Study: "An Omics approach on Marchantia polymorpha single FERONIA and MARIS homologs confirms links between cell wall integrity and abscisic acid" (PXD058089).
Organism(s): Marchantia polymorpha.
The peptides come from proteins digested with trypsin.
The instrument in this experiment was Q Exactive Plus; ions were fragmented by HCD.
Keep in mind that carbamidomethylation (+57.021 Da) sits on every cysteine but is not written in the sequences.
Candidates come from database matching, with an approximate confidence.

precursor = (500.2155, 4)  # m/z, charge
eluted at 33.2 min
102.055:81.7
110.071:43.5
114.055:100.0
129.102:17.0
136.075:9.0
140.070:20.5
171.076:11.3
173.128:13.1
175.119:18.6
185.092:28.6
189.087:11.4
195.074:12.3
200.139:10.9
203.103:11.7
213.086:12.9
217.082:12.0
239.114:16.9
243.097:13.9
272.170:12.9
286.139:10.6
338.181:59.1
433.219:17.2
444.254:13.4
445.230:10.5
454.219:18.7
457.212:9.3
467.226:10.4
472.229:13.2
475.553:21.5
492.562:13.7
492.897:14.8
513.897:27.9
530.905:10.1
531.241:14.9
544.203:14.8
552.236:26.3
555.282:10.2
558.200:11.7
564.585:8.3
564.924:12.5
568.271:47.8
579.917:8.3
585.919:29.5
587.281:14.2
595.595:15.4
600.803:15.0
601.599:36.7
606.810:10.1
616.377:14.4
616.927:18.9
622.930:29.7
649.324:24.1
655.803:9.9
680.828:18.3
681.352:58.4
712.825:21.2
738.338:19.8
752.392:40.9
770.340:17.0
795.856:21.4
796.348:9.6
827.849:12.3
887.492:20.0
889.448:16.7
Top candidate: [+42.0106]-AETDDGGHHM[+15.9949]HALTEYR [firm]
Mods: acetylation on the N-terminus and oxidation on M10
Share of listed intensity explained: 58%
Bonds covered: 14 of 16
Observed mass: 1996.833 Da
Fragment assignments:
  175.119 y1
  338.181 y2
  467.226 y3
  568.271 y4
  681.352 y5
  752.392 y6
  889.448 y7
  445.230 y7++
  587.281 y9++
  655.803 y10++
  712.825 y12++
  475.553 y12+++
  770.340 y13++
  513.897 y13+++
  827.849 y14++
  552.236 y14+++
  585.919 y15+++
  114.055 b1
  243.097 b2
  680.828 y12-CH4SO++
  738.338 y13-CH4SO++
  795.856 y14-CH4SO++
  189.087 internal-TD-CO
  217.082 internal-TD
  102.055 E immonium
  110.071 H immonium
  136.075 Y immonium